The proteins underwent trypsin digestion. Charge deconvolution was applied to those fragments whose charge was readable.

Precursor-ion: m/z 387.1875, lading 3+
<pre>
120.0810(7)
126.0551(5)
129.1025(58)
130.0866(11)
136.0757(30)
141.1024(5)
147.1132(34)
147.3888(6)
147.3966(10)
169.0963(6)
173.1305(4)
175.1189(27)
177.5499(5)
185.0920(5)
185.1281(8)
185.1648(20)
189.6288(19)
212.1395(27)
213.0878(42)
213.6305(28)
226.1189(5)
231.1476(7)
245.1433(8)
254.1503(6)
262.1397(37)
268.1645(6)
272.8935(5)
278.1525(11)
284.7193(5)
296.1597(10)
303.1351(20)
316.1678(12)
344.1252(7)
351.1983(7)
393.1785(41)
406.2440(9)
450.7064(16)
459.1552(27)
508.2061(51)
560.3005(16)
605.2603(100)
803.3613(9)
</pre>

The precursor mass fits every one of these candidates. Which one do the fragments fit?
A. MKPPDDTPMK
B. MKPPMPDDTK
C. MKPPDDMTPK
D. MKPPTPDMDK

Candidate D: MKPPTPDMDK. Matched b and y fragment ions: 5 for A, 3 for B, 3 for C and 9 for D.

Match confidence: almost certain
Assigned peaks: 129.1025 y1-H2O; 130.0866 y1-NH3; 147.1132 y1; 185.0920 PD-CO internal; 213.0878 PD internal; 262.1397 y2; 278.1525 b5(2+); 296.1597 PPT internal; 303.1351 y5(2+); 344.1252 PDM internal; 393.1785 y3; 450.7064 y8(2+); 459.1552 PDMD internal; 508.2061 y4; 605.2603 y5; 803.3613 y7